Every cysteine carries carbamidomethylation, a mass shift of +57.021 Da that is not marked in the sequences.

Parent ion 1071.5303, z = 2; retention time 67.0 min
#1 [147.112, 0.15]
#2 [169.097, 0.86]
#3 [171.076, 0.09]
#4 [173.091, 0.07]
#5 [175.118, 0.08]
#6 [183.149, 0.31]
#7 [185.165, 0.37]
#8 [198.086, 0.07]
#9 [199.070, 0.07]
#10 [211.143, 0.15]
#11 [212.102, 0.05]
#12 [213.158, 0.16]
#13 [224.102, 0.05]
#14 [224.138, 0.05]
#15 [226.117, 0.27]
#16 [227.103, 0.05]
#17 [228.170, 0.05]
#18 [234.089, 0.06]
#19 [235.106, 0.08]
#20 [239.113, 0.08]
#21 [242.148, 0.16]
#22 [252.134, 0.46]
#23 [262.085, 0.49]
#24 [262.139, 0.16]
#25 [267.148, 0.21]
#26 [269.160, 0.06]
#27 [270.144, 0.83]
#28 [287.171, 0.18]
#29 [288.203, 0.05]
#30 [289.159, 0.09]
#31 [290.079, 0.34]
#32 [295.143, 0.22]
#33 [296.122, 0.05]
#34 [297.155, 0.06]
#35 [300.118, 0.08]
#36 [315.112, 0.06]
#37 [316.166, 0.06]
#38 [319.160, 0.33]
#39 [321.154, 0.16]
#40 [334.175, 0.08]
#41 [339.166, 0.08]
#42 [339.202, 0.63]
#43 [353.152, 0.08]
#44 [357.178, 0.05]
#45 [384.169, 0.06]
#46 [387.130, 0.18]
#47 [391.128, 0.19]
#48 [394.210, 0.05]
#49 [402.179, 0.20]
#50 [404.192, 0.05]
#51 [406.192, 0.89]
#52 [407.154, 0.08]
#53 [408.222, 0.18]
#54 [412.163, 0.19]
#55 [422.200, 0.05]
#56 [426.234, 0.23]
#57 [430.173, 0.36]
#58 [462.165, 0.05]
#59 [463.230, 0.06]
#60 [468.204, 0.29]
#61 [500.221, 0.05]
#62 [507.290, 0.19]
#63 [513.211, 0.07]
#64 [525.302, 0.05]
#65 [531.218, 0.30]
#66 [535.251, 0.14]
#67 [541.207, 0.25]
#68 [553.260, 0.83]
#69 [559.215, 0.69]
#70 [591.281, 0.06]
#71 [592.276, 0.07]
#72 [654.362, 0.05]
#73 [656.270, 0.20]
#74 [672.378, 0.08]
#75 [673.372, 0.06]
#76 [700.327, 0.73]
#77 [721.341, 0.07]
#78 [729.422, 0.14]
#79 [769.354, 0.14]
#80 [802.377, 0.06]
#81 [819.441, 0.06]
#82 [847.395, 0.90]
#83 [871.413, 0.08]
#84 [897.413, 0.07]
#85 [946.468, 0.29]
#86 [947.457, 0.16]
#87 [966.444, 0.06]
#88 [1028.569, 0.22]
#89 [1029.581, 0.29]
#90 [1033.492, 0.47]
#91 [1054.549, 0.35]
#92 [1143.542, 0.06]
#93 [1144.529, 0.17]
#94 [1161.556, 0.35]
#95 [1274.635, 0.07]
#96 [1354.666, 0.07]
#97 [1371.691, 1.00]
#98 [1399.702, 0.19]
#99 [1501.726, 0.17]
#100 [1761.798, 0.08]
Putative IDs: {"LVPATCEPIQSVFFFSGDK": "99%"}
PTMs: only the fixed ones; Mass error: -2.0 ppm; Explained intensity: 55%; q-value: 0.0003; Source protein: Vitronectin (VTN, P04004); Species: Homo sapiens; Observed mass: 2141.046 Da; Cleavage: one end was not made by the enzyme
Identified fragments: 1371.69 = y12; 847.40 = y7; 406.19 = y4; 270.14 = int(PAT); 553.26 = y5; 700.33 = y6; 559.22 = int(PATCE); 339.20 = int(PIQ); 1033.49 = y9; 252.13 = int(PAT-H2O); 185.17 = a2; 430.17 = int(PATC); 1161.56 = y10; 319.16 = y3; 946.47 = y8; 426.23 = int(PIQS); 656.27 = int(PATCEP); 391.13 = int(TCE); 387.13 = int(CEP); 1144.53 = y10-NH3; 262.14 = y2; 213.16 = b2; 147.11 = y1; 535.25 = y5-H2O; 334.18 = int(SVF); 1761.80 = y15; 407.15 = int(FSGD); 1274.64 = y11; 1354.67 = y12-NH3; 316.17 = int(SVF-H2O); 1143.54 = y10-H2O; 394.21 = int(VFF); 525.30 = int(PIQSV); 462.17 = int(ATCE)

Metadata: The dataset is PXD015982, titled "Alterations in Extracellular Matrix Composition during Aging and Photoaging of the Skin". Sample species: Homo sapiens. The sample: material: skin, forearm (sun-exposed). Protease used: trypsin. Mass spectrometer used: LTQ Orbitrap Velos.